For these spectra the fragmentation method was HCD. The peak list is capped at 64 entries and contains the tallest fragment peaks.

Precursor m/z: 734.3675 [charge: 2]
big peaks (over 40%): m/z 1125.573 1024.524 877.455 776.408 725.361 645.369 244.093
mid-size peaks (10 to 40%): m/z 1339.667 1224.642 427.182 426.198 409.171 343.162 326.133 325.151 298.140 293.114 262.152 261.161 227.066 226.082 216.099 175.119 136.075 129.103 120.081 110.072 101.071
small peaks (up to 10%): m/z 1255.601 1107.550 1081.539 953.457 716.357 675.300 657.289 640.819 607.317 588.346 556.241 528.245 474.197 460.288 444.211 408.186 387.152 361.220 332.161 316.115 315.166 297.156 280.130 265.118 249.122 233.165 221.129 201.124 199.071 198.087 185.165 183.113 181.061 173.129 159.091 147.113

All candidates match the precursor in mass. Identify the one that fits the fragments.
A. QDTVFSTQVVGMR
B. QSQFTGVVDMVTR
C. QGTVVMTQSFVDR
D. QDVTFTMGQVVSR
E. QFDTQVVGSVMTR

Candidate D: QDVTFTMGQVVSR. b and y ions matched: 7 for A, 3 for B, 2 for C, 15 for D and 2 for E.

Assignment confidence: 0.99
Ions assigned: 101.071 = a1, 120.081 = immonium F, 173.129 = VT-CO internal, 175.119 = y1, 183.113 = VT-H2O internal, 201.124 = VT internal, 216.099 = a2, 221.129 = TF-CO internal, 226.082 = b2-H2O, 227.066 = b2-NH3, 244.093 = b2, 249.122 = TF internal, 262.152 = y2, 315.166 = a3, 325.151 = b3-H2O, 326.133 = b3-NH3, 343.162 = b3, 361.220 = y3, 426.198 = b4-H2O, 427.182 = b4-NH3, 444.211 = b4, 460.288 = y4, 588.346 = y5, 645.369 = y6, 675.300 = b6-NH3, 725.361 = parent-H2O(2+), 776.408 = y7, 877.455 = y8, 1024.524 = y9, 1125.573 = y10, 1224.642 = y11, 1339.667 = y12